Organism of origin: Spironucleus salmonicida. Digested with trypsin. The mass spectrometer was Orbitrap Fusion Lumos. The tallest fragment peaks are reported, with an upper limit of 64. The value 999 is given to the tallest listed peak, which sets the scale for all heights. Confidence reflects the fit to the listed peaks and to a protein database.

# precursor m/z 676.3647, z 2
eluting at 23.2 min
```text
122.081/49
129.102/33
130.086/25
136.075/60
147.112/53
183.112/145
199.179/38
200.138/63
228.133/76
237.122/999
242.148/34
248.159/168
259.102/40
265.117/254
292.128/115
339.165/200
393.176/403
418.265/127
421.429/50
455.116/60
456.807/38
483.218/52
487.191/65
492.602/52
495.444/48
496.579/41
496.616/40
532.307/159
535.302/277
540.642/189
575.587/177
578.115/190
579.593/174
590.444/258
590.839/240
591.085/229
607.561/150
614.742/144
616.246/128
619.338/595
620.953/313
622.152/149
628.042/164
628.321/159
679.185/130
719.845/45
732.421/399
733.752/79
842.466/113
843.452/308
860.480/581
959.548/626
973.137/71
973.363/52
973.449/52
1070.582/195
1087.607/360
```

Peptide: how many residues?
12 residues.

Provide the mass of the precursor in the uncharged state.
The calculation (m/z − 1.00728) × 2 returns 1350.715 Da.

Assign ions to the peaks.
mz,ion
147.112,y1
248.159,y2
418.265,y4
532.307,y5
619.338,y6
732.421,y7
860.480,y8
959.548,y9
1087.607,y10
265.117,b2
393.176,b3
129.102,y1-18
130.086,y1-17
842.466,y8-18
843.452,y8-17
1070.582,y10-17
535.302,y10-18^2
237.122,a2
200.138,internal QV-28
228.133,internal QV
242.148,internal QL
259.102,internal SNG
292.128,internal YQ
136.075,Y immonium

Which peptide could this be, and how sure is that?
* TYQVQLSNGLTK [99%]

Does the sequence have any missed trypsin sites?
None.

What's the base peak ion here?
That's a2 at m/z 237.122, in other words the first 2 residues (TY), charge 1+, minus CO.

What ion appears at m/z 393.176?
At m/z 393.176: b3, corresponding to the first 3 residues (TYQ), charge 1+.

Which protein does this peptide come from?
Dynein heavy chain (SS50377_17131, V6LF91), residues 3247 to 3258.